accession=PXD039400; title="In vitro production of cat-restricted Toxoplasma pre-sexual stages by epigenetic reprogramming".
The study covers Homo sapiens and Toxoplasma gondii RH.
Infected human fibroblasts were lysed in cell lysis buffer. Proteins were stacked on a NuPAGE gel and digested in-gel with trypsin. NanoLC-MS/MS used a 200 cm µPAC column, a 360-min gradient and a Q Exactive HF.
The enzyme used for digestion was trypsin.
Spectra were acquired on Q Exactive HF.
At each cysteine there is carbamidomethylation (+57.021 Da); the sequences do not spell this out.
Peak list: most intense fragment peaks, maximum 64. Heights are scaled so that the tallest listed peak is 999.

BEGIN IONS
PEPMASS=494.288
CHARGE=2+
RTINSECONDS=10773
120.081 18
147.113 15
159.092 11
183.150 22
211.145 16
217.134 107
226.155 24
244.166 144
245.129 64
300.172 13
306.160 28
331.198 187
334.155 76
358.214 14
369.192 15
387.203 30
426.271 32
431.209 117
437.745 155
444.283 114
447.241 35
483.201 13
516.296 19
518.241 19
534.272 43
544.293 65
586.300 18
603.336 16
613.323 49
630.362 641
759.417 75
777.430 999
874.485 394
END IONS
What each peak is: [(120.081, "imm F"), (147.113, "y1"), (159.092, "imm W"), (183.150, "a2"), (211.145, "b2"), (217.134, "internal PF-28"), (226.155, "y2-18"), (244.166, "y2"), (245.129, "internal PF"), (300.172, "internal WL"), (306.160, "internal FW-28"), (331.198, "y3"), (334.155, "internal FW"), (358.214, "b3"), (369.192, "internal WLS-18"), (387.203, "internal WLS"), (426.271, "y4-18"), (431.209, "internal PFW"), (437.745, "y7^2"), (444.283, "y4"), (447.241, "internal FWL"), (516.296, "a4"), (534.272, "internal FWLS"), (544.293, "b4"), (630.362, "y5"), (759.417, "y6-18"), (777.430, "y6"), (874.485, "y7")]
Leading candidate: LPFWLSPK, 0.99
Modifications: none; Elemental formula: C51H74N10O10; Theoretical neutral mass: 986.5589 Da; Cleavages seen: 7 of 7; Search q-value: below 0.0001; From protein: threonine--tRNA ligase (BN1205_007520, B9Q2S1); Species: Toxoplasma gondii; Stretches of unproven order: none